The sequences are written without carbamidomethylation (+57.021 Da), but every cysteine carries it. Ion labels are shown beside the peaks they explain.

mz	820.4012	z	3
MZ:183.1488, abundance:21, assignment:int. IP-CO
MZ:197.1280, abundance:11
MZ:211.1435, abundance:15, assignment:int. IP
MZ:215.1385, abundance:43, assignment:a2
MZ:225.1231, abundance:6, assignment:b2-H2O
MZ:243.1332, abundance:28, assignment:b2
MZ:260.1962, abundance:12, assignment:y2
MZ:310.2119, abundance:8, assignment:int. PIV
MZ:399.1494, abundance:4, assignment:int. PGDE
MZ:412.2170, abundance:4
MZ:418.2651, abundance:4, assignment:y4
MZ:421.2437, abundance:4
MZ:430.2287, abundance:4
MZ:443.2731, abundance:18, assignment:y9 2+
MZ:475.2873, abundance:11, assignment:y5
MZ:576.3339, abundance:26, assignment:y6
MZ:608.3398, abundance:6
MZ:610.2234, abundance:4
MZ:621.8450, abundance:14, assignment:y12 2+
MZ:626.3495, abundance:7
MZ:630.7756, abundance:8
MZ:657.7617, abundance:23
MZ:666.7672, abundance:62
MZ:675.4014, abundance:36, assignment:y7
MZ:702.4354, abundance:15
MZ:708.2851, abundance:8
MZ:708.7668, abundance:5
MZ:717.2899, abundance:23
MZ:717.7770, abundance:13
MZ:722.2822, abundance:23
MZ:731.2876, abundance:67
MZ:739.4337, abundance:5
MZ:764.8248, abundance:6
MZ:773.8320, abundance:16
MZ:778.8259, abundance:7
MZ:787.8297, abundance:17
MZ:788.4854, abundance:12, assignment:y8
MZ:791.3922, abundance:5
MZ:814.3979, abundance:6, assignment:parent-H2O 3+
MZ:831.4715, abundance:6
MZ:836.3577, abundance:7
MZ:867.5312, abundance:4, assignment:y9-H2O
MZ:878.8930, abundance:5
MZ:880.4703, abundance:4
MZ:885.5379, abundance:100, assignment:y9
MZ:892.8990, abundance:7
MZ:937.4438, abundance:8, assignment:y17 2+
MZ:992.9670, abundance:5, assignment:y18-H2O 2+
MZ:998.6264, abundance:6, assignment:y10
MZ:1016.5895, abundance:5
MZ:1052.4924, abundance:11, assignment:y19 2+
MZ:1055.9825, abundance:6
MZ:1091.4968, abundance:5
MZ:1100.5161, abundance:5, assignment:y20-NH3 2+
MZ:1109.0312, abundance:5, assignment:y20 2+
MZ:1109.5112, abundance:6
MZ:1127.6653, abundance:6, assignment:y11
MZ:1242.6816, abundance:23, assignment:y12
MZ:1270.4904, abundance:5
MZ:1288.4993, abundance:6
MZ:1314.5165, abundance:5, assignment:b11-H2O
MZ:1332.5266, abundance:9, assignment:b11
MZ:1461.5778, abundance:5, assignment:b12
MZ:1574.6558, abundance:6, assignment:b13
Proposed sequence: ELLTEYEFPGDEIPIVTGSALK and a calcium ion in place of two protons (+37.947 Da), position not fixed by the fragments
Estimated confidence: 0.90
Alternative assignments: none found
Measured neutral mass: 2458.182 Da

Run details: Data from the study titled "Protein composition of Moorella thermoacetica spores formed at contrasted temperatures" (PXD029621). Organism(s): Moorella thermoacetica ATCC 39073. The study asks how sporulation temperature affects the structure and protein composition of Moorella thermoacetica spores. Spores were produced at the optimal (55 °C) or low-limit (45 °C) temperature, and total spore protein extracts were compared by label-free shotgun proteomics on three biological replicates per temperature. Sample conditions: strain: ATCC 39073; material: spores; treatment: sporulation at 55 °C; medium: meat liver agar; extract: total spore protein extract. Peptides were produced with trypsin as the protease. Spectra were acquired by HCD fragmentation; the instrument was Exactive Plus.